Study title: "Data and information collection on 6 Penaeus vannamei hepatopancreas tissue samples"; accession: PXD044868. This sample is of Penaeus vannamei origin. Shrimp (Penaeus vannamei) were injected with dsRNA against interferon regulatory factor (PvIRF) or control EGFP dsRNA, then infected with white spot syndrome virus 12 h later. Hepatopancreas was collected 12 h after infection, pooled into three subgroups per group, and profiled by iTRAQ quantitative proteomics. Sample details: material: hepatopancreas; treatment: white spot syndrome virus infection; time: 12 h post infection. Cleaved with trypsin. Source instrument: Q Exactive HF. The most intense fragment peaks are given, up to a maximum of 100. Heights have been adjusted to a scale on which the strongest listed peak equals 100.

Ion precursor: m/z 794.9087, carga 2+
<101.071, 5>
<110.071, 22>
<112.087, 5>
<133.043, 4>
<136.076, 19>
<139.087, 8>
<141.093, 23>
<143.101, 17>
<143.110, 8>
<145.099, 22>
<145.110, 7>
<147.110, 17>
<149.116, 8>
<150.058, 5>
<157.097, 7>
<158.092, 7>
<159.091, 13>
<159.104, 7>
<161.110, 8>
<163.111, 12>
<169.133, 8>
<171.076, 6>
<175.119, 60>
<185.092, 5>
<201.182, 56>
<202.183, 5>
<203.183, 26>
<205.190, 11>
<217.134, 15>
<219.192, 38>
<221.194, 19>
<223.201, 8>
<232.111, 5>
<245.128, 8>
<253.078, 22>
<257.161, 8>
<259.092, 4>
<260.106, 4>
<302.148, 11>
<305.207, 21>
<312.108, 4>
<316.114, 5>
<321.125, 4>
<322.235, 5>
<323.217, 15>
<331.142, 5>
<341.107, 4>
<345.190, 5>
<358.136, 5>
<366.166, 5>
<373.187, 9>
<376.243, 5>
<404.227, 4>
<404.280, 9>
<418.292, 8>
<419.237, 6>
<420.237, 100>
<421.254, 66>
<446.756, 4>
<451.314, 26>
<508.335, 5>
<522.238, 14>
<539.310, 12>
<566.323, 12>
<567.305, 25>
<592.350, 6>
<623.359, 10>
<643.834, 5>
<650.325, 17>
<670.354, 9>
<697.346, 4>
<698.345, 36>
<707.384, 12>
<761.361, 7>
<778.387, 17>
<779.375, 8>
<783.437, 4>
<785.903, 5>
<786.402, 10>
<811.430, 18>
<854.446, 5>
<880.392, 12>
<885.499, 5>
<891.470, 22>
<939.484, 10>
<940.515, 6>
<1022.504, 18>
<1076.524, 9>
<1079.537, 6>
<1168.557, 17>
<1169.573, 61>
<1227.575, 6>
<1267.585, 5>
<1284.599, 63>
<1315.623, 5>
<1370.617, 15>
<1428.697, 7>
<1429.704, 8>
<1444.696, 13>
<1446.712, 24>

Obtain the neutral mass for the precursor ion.
Neutral mass: 1587.803 Da; formula: (m/z − 1.00728) × 2.

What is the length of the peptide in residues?
Its length is 11 residues.

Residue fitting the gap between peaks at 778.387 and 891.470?
With a residue mass of 113.084, leucine or isoleucine (L/I) matches the gap of 113.083.

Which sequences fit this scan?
{"(itraq8)-DFMIQGGDFVR": 0.99}

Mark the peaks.
101.071  immonium Q
112.087  immonium R-NH3
158.092  y1-NH3
175.119  y1
257.161  y2-NH3
358.136  int(QGGD)
373.187  int(MIQ)
404.227  y3-NH3
420.237  b1
421.254  y3
539.310  a2
567.305  b2
650.325  y6
670.354  a3
698.345  b3
761.361  y7-NH3
778.387  y7
783.437  a4
785.903  prec-H2O^2+
811.430  b4
891.470  y8
939.484  b5
1022.504  y9
1168.557  b8
1169.573  y10
1315.623  b9

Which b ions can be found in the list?
b1, b2, b3, b4, b5, b8 and b9.

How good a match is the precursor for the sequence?
Since the calculated m/z is 794.9084, the error works out to +0.4 ppm.

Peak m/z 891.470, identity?
m/z: 891.470 | Ion: y8 | Description: the last 8 residues (IQGGDFVR), charge 1+

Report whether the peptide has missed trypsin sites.
No missed cleavages.